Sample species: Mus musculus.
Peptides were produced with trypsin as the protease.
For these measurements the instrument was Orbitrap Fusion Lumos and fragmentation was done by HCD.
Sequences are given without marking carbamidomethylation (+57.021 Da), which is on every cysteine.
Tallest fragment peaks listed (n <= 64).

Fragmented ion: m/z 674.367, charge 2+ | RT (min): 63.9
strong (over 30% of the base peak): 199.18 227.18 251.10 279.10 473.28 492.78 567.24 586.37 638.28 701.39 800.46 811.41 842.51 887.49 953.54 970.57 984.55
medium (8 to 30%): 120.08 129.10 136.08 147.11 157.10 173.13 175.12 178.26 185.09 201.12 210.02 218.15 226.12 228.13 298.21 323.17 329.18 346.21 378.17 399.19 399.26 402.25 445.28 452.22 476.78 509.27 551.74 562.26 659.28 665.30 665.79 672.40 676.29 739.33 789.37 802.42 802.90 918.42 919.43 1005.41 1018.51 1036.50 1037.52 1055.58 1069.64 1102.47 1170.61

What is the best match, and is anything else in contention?
N[Deamidated]YVQGINLVQAK 0.98

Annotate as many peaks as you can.
b2 (279.10) | y8 (842.51) | a2 (251.10) | y9 (970.57) | y9-17 (953.54) | y6 (672.40) | y1-18 (129.10) | y3 (346.21) | imm Y (136.08) | y10 (1069.64) | y4 (445.28) | b3 (378.17) | y2-17 (201.12) | y1 (147.11) | y2 (218.15) | y3-17 (329.18)

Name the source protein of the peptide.
Large ribosomal subunit protein bL12m (Mrpl12, Q9DB15), residues 154 to 165.

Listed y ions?
y1, y2, y3, y4, y6, y8, y9 and y10.

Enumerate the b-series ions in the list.
b2 and b3.

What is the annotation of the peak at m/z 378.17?
The signal at m/z 378.17 corresponds to b3, namely the first 3 residues (NYV), charge 1+.